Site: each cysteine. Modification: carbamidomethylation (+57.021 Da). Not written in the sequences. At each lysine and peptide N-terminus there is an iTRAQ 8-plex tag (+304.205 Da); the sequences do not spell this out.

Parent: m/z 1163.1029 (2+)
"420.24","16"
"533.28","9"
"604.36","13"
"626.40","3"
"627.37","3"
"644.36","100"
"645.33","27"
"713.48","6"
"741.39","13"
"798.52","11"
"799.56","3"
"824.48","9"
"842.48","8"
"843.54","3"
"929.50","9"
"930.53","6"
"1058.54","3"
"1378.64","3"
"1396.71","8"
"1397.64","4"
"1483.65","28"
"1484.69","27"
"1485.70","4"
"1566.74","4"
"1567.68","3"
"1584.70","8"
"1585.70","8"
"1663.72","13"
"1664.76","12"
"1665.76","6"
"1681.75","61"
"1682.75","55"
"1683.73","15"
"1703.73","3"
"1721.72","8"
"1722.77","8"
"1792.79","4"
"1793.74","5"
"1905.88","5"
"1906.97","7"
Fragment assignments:
644.36 y6
929.50 y9 +GLD
1058.54 y10 +E
1483.65 y14
1584.70 y15 +T
1721.72 y16 +H
1792.79 y17 +A
1905.88 y18 +L
420.24 b1 +D
533.28 b2 +L
604.36 b3 +A
741.39 b4 +H
842.48 b5 +T
1396.71 b10
1681.75 b13 +GLD
626.40 y6-18
1703.73 y16-18
824.48 b5-18
1378.64 b10-18
1663.72 b13-18
713.48 a4
645.33 y6+i
843.54 b5+i
930.53 y9+i
1397.64 b10+i
1484.69 y14+i
1585.70 y15+i
1664.76 b13-18+i
1682.75 b13+i
1722.77 y16+i
1793.74 y17+i
1906.97 y18+i
Leading candidate: DLAHTPSQLEGLDPATEAR, 0.99
PTMs: only the fixed ones
Mass error: -0.1 ppm
Matched intensity: 91%
Bonds covered: 8 of 18
Protein match: Cyclin-K (Ccnk, A1L1L5)
Observed mass: 2324.191 Da

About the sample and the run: The origin of the sample is Rattus rattus. Conditions of this sample: material: INS-1E insulinoma cells; strain: INS-1E. The digesting enzyme was trypsin. Acquired on LTQ Orbitrap Velos with CID. MS2 resolution: low (0.5 m/z tolerance).